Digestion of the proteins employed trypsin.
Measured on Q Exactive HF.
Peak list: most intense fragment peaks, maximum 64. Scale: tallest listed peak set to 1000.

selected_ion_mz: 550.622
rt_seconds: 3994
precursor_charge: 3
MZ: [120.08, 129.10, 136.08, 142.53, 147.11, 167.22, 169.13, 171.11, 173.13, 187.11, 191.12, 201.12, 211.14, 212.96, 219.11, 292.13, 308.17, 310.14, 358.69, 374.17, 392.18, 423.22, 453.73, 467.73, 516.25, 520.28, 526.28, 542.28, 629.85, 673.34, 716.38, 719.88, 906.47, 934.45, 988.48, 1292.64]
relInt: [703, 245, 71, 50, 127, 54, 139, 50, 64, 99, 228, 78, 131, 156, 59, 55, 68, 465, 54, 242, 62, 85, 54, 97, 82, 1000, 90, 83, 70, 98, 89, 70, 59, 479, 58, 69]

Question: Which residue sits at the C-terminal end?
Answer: Residue: lysine (K).

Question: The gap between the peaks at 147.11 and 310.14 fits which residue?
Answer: The gap equals 163.03 and corresponds to methionine (M) with dioxidation, which has a residue mass of 163.03.

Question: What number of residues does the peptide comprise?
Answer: 14 residues in total.

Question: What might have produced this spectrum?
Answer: FAGLHFFNPVPLM[Dioxidation]K, probability 90%

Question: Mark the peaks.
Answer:
120.08 immonium F
129.10 y1-H2O+
147.11 y1+
191.12 a2+
211.14 internal PL
219.11 b2+
292.13 y2-H2O+
308.17 internal GLH
310.14 y2+
374.17 internal PLM[Dioxidation]
423.22 y3+
467.73 b8++
516.25 b9++
520.28 y4+
526.28 b5+
673.34 b6+
716.38 y12++
934.45 b8+

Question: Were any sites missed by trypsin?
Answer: None present.